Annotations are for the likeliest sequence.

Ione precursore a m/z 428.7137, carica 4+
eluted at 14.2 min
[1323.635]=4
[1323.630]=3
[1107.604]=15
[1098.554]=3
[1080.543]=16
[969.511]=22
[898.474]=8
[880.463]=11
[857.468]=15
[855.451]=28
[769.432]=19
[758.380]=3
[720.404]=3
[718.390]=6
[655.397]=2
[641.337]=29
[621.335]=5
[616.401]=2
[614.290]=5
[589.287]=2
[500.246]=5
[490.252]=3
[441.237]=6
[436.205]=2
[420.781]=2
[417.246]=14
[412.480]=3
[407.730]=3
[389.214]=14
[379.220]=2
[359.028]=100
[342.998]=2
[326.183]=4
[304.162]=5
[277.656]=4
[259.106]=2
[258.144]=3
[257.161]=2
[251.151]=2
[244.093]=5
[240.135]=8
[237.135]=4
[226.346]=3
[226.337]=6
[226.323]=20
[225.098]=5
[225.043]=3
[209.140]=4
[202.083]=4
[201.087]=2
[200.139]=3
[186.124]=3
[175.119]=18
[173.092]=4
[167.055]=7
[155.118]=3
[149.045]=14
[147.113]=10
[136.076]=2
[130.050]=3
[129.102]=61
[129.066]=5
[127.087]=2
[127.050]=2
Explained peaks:
y1	175.12
b2	200.14
b3-NH3	240.14
int(AGD)	244.09
b3	257.16
y4(2+)	277.66
y2	304.16
y3	417.25
b5	500.25
b6	614.29
y5	641.34
y6	769.43
y7-H2O	880.46
y7	898.47
y8	969.51
y9-H2O	1080.54
y9	1098.55
y11-NH3	1323.63
Peptide call: KAGDQNEAEKSHLER (almost certain)
Mods: none
Calculated mass: 1710.8285 Da
Intensity explained: 31%
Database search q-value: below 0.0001
From protein: Na(+)/H(+) exchange regulatory cofactor NHE-RF1 (Nherf1, Q9JJ19)

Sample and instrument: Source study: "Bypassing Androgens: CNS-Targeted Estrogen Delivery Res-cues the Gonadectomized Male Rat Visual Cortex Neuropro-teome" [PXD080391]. The sample analysed here came from Rattus norvegicus. Sample details: strain: Brown Norway; material: visual cortex. Proteins were proteolysed with trypsin. Instrument = Orbitrap Exploris 480.